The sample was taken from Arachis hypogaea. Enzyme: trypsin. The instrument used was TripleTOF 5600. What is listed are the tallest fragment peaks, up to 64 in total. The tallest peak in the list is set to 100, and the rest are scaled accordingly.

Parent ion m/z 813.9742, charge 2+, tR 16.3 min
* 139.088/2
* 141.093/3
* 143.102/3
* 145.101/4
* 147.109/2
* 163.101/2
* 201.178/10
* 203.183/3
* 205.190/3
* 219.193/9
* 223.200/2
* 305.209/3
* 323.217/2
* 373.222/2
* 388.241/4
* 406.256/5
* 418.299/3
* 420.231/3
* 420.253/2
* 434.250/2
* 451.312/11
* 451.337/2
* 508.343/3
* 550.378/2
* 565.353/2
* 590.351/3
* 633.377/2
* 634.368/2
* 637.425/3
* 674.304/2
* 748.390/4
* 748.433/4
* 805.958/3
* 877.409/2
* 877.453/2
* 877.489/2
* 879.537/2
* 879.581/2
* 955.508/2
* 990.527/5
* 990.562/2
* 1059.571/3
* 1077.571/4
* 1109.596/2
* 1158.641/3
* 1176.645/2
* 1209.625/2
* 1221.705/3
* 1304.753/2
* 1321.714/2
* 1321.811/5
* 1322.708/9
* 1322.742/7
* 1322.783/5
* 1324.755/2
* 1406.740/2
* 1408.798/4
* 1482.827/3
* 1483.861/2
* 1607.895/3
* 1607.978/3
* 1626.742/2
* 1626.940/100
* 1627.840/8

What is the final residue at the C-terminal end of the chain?
That is lysine (K).

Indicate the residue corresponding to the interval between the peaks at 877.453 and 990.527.
The gap is 113.074, which matches leucine or isoleucine (L/I), residue mass 113.084.

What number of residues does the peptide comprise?
9 residues in total.

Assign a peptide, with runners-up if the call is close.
{"(+304.21)-TLNDELSVK(+304.21)": "99%"}

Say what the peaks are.
y1 (451.312), y2 (550.378), y3 (637.425), y5 (879.537), y8 (1221.705), b1 (406.256), b3 (633.377), b5 (877.453), b6 (990.527), b7 (1077.571), b8 (1176.645), b7-H2O (1059.571), b8-H2O (1158.641), precursor (1626.940), intact tag (305.209)

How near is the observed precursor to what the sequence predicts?
Taking 813.9798 as the calculated m/z, the error equals -6.8 ppm.

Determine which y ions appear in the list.
y1, y2, y3, y5 and y8.